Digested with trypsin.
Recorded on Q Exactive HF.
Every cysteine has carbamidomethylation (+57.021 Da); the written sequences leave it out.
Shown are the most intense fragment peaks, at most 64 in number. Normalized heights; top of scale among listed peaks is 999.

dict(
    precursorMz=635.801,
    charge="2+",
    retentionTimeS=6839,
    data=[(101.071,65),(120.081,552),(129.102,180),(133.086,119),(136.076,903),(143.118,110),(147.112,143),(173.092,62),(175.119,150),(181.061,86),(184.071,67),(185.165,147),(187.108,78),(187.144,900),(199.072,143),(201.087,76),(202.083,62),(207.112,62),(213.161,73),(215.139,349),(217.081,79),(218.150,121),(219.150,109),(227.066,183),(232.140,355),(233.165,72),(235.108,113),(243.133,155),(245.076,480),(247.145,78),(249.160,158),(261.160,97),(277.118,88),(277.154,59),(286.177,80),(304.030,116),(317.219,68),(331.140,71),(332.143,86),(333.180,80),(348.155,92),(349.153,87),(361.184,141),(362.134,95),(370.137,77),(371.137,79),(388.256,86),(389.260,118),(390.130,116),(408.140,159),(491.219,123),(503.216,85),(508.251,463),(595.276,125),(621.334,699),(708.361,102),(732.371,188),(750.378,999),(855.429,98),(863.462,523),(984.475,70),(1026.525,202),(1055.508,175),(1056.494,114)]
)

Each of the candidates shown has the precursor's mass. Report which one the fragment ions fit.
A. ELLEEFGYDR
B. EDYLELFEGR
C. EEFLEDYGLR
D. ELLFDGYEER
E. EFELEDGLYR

Chosen: B (EDYLELFEGR).

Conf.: 99%
Ion assignments: 120.08 (immonium F), 136.08 (immonium Y), 175.12 (y1), 215.14 (internal LE-CO), 217.08 (a2), 227.07 (b2-H2O), 232.14 (y2), 233.17 (internal LF-CO), 243.13 (internal LE), 245.08 (b2), 249.16 (internal YL-CO), 261.16 (internal LF), 277.12 (internal FE), 277.15 (internal YL), 361.18 (y3), 390.13 (b3-H2O), 408.14 (b3), 503.22 (b4-H2O), 508.25 (y4), 621.33 (y5), 732.37 (y6-H2O), 750.38 (y6), 863.46 (y7), 1026.53 (y8)